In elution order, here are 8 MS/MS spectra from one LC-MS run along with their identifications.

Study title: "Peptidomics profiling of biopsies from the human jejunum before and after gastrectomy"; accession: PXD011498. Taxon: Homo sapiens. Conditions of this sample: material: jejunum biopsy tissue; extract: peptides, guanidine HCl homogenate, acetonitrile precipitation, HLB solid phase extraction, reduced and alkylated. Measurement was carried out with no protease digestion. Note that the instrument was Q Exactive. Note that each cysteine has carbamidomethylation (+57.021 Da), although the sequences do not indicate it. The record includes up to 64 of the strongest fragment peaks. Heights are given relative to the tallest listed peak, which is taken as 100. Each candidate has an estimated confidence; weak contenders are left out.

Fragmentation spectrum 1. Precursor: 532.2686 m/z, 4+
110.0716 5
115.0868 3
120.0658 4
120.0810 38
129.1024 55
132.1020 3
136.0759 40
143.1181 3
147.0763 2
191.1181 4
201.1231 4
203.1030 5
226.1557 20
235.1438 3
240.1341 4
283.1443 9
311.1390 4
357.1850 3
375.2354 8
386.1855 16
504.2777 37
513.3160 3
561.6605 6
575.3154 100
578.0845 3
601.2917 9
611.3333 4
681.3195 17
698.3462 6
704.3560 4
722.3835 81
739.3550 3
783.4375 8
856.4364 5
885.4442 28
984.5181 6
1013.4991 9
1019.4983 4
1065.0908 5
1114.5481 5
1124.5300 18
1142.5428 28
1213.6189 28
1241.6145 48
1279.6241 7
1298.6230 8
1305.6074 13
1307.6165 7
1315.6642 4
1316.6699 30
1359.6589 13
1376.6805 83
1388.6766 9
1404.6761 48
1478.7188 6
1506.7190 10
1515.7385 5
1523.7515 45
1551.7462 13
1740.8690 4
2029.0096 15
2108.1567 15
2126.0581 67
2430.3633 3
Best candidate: PKCPKCNKEVYFAERVT 99%
Precursor error: +0.2 ppm
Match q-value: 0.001
Organism: Homo sapiens
Precursor neutral mass: 2125.045 Da
Peak labels:
* 120.0658 = y1
* 375.2354 = y3
* 504.2777 = y4
* 575.3154 = y5
* 722.3835 = y6
* 885.4442 = y7
* 984.5181 = y8
* 1515.7385 = y12
* 1740.8690 = y14
* 2029.0096 = y16
* 226.1557 = b2
* 386.1855 = b3
* 611.3333 = b5
* 1013.4991 = b8
* 1142.5428 = b9
* 1241.6145 = b10
* 1404.6761 = b11
* 1551.7462 = b12
* 201.1231 = y2-18
* 1124.5300 = b9-18
* 1114.5481 = a9
* 1213.6189 = a10
* 1376.6805 = a11
* 1523.7515 = a12
* 2126.0581 = p
* 283.1443 = internal-YF-28
* 311.1390 = internal-YF
* 120.0810 = imm. F
* 136.0759 = imm. Y

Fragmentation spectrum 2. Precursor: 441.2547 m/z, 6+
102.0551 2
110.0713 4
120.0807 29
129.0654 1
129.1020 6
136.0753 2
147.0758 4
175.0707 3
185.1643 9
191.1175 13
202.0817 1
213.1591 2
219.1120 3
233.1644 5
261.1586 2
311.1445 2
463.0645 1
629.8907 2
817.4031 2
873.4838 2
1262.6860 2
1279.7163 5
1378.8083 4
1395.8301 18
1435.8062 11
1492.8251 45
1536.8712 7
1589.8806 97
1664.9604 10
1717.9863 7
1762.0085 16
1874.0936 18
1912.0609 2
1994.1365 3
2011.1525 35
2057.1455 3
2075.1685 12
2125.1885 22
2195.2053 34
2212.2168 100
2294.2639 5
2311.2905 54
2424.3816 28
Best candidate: AFLVSNHRPPQPLKGRKVRASFH 90%
Precursor error: +0.6 ppm
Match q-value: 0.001
Organism: Homo sapiens
Precursor neutral mass: 2641.485 Da
Peak labels:
* 1395.8301 = y12
* 1717.9863 = y15
* 1874.0936 = y16
* 2011.1525 = y17
* 2125.1885 = y18
* 2212.2168 = y19
* 2311.2905 = y20
* 2424.3816 = y21
* 219.1120 = b2
* 1378.8083 = y12-17
* 1994.1365 = y17-17
* 2195.2053 = y19-17
* 2294.2639 = y20-17
* 191.1175 = a2
* 185.1643 = internal-LV-28
* 202.0817 = internal-SN
* 213.1591 = internal-LV
* 233.1644 = internal-FL-28
* 261.1586 = internal-FL
* 110.0713 = imm. H
* 120.0807 = imm. F

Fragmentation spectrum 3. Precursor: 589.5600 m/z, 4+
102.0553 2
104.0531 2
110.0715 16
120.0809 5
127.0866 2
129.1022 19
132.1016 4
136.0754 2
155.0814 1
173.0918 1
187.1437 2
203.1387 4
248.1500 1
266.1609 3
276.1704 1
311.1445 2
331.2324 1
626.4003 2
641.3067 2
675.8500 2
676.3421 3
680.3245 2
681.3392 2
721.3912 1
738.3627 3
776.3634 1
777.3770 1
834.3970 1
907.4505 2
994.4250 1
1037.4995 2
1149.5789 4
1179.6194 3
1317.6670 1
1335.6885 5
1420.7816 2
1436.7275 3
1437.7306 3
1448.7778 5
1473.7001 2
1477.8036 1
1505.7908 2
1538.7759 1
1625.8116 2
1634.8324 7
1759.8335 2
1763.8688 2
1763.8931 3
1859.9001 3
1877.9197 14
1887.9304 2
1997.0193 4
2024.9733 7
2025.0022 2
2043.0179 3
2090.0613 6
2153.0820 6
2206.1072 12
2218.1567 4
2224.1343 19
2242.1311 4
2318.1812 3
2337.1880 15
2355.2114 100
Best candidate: HKSEVAHRFKDLGEENFKAL 99%
Precursor error: -0.9 ppm
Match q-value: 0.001
Organism: Homo sapiens
Precursor neutral mass: 2354.211 Da
Peak labels:
* 132.1016 = y1
* 203.1387 = y2
* 331.2324 = y3
* 721.3912 = y6
* 907.4505 = y8
* 2090.0613 = y18
* 2218.1567 = y19
* 266.1609 = b2
* 1335.6885 = b11
* 1448.7778 = b12
* 1505.7908 = b13
* 1634.8324 = b14
* 1763.8931 = b15
* 1877.9197 = b16
* 2025.0022 = b17
* 2153.0820 = b18
* 2224.1343 = b19
* 248.1500 = b2-18
* 1317.6670 = b11-18
* 1859.9001 = b16-18
* 2206.1072 = b19-18
* 1420.7816 = a12
* 1477.8036 = a13
* 2355.2114 = p
* 102.0553 = imm. E
* 110.0715 = imm. H
* 120.0809 = imm. F

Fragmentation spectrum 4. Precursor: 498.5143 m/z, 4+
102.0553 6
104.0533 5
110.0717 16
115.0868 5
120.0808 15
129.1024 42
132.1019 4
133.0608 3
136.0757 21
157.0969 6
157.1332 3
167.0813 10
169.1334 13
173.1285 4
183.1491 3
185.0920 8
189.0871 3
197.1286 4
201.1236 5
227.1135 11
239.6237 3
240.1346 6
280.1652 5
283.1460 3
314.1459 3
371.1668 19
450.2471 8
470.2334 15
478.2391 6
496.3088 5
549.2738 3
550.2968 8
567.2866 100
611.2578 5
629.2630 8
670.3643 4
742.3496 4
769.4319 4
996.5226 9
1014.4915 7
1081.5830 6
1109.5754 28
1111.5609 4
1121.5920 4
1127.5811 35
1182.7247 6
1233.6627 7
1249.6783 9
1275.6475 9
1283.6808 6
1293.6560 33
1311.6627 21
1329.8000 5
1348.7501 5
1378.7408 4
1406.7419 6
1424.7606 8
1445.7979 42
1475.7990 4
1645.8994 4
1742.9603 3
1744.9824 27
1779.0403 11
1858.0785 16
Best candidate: EKKEGHFSALPSLPVGSHA 90%
Precursor error: +0.4 ppm
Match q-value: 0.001
Organism: Homo sapiens
Precursor neutral mass: 1990.028 Da
Peak labels:
* 227.1135 = y2
* 314.1459 = y3
* 371.1668 = y4
* 470.2334 = y5
* 567.2866 = y6
* 1014.4915 = b9
* 1127.5811 = b10
* 1311.6627 = b12
* 1424.7606 = b13
* 549.2738 = y6-18
* 240.1346 = b2-18
* 1109.5754 = b10-18
* 1293.6560 = b12-18
* 1406.7419 = b13-18
* 102.0553 = a1
* 129.1024 = internal-VG-28
* 157.0969 = internal-VG
* 167.0813 = internal-PS-18
* 169.1334 = internal-PV-28
* 173.1285 = internal-SL-28
* 185.0920 = internal-PS
* 197.1286 = internal-PV
* 201.1236 = internal-SL
* 478.2391 = internal-PVGSH
* 110.0717 = imm. H
* 120.0808 = imm. F

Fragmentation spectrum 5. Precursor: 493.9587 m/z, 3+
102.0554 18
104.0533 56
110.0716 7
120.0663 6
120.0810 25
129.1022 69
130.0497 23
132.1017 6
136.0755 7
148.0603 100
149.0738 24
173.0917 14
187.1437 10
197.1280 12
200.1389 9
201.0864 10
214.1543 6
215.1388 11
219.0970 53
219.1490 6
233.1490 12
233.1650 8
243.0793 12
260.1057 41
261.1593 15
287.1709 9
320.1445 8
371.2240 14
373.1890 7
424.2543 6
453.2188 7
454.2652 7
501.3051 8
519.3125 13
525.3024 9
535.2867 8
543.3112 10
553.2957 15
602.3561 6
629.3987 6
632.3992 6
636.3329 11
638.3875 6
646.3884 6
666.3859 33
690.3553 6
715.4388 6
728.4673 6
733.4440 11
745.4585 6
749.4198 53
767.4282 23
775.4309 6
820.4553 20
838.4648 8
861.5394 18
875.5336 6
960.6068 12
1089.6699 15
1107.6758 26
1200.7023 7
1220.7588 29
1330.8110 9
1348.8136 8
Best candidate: MQIFVKTLTGKTI 99%
Precursor error: +0.8 ppm
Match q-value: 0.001
Precursor neutral mass: 1478.854 Da
Peak labels:
* 132.1017 = y1
* 233.1490 = y2
* 519.3125 = y5
* 632.3992 = y6
* 733.4440 = y7
* 861.5394 = y8
* 960.6068 = y9
* 1107.6758 = y10
* 1220.7588 = y11
* 1348.8136 = y12
* 260.1057 = b2
* 373.1890 = b3
* 215.1388 = y2-18
* 501.3051 = y5-18
* 715.4388 = y7-18
* 1089.6699 = y10-18
* 1330.8110 = y12-18
* 243.0793 = b2-17
* 287.1709 = internal-TGK
* 104.0533 = imm. M
* 120.0810 = imm. F

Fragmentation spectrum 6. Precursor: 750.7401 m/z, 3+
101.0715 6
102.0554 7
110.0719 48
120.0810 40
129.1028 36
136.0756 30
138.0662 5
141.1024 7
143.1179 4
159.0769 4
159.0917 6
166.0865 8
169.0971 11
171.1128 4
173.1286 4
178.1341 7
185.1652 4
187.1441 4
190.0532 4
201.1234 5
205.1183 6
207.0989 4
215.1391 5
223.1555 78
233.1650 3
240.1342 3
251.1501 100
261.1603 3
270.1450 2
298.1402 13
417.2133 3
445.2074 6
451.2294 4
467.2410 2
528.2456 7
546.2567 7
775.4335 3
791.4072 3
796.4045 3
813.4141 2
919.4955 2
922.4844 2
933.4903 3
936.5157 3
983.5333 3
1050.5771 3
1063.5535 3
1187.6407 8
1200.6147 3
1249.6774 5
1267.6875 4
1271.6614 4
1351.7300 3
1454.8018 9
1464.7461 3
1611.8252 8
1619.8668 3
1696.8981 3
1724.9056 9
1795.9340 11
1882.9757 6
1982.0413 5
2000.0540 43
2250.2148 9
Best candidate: HLPAEFTPAVHASLDKFLASV 90%
Precursor error: +6.2 ppm
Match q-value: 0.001
Organism: Homo sapiens
Precursor neutral mass: 2249.198 Da
Peak labels:
* 205.1183 = y2
* 1050.5771 = y10
* 1187.6407 = y11
* 1454.8018 = y14
* 2000.0540 = y19
* 251.1501 = b2
* 796.4045 = b7
* 1063.5535 = b10
* 1200.6147 = b11
* 1271.6614 = b12
* 1982.0413 = y19-18
* 1696.8981 = b16-18
* 922.4844 = b17-18^2+
* 223.1555 = a2
* 141.1024 = internal-PA-28
* 143.1179 = internal-AV-28
* 159.0769 = internal-AS
* 169.0971 = internal-PA
* 171.1128 = internal-AV
* 173.1286 = internal-SL-28
* 201.1234 = internal-SL
* 233.1650 = internal-FL-28
* 261.1603 = internal-FL
* 270.1450 = internal-TPA
* 298.1402 = internal-PAE
* 417.2133 = internal-FTPA
* 445.2074 = internal-PAEF
* 546.2567 = internal-PAEFT
* 102.0554 = imm. E
* 110.0719 = imm. H
* 120.0810 = imm. F

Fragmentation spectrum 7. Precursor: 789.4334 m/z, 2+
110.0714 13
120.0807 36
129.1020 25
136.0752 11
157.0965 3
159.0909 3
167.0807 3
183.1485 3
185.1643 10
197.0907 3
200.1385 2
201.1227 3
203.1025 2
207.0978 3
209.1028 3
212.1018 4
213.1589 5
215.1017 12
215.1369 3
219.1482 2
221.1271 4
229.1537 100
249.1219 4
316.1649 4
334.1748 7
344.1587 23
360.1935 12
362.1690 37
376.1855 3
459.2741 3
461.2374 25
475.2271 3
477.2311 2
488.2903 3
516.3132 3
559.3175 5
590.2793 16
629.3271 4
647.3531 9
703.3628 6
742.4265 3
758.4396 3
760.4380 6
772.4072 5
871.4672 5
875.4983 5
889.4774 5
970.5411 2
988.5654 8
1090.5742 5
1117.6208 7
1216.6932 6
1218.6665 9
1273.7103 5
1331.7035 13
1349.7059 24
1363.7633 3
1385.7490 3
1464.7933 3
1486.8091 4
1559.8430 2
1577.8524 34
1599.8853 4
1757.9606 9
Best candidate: (+42.01)-ATFVELSTKAKMPI 99%
Precursor error: -0.8 ppm
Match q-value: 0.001
Precursor neutral mass: 1576.852 Da
Peak labels:
* 229.1537 = y2
* 360.1935 = y3
* 488.2903 = y4
* 875.4983 = y8
* 1117.6208 = y10
* 1216.6932 = y11
* 1363.7633 = y12
* 1464.7933 = y13
* 215.1017 = b2
* 362.1690 = b3
* 461.2374 = b4
* 590.2793 = b5
* 703.3628 = b6
* 1090.5742 = b10
* 1218.6665 = b11
* 1349.7059 = b12
* 197.0907 = b2-18
* 344.1587 = b3-18
* 1331.7035 = b12-18
* 334.1748 = a3
* 1577.8524 = p
* 200.1385 = internal-KA
* 201.1227 = internal-LS
* 221.1271 = internal-TF-28
* 249.1219 = internal-TF
* 376.1855 = internal-FVE
* 459.2741 = internal-KAKM
* 477.2311 = internal-TFVE
* 120.0807 = imm. F

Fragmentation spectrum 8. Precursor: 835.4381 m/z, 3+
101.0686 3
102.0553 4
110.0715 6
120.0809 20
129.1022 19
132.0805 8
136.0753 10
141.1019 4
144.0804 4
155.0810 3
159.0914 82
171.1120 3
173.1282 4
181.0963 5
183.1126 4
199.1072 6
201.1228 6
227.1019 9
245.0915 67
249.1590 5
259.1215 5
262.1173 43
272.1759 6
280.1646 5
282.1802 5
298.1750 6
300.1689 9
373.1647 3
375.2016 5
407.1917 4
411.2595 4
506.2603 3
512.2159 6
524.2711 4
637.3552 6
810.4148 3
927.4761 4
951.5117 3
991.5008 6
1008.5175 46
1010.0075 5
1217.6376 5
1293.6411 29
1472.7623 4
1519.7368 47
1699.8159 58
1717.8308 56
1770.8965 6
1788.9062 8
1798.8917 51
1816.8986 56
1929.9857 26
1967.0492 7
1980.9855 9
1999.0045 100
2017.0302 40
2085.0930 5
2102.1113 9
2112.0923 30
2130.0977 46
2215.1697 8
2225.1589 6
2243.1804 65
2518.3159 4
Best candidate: YLGFKRGADPGMPEPTVLSLLWG 90%
Precursor error: -0.4 ppm
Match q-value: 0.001
Organism: Homo sapiens
Precursor neutral mass: 2503.292 Da
Peak labels:
* 262.1173 = y2
* 375.2016 = y3
* 1008.5175 = b9
* 1293.6411 = b12
* 1519.7368 = b14
* 1717.8308 = b16
* 1816.8986 = b17
* 1929.9857 = b18
* 2017.0302 = b19
* 2130.0977 = b20
* 2243.1804 = b21
* 991.5008 = b9-17
* 1699.8159 = b16-18
* 1798.8917 = b17-18
* 1999.0045 = b19-18
* 2112.0923 = b20-18
* 2225.1589 = b21-18
* 249.1590 = a2
* 1788.9062 = a17
* 2102.1113 = a20
* 155.0810 = internal-PG
* 171.1120 = internal-LG
* 173.1282 = internal-TV-28
* 181.0963 = internal-PT-18
* 183.1126 = internal-TV-18
* 199.1072 = internal-PT
* 201.1228 = internal-TV
* 227.1019 = internal-PE
* 272.1759 = internal-LW-28
* 280.1646 = internal-PTV-18
* 298.1750 = internal-PTV
* 300.1689 = internal-LW
* 411.2595 = internal-PTVL
* 512.2159 = internal-PGMPE
* 524.2711 = internal-PEPTV
* 637.3552 = internal-PEPTVL
* 102.0553 = imm. E
* 120.0809 = imm. F
* 136.0753 = imm. Y
* 159.0914 = imm. W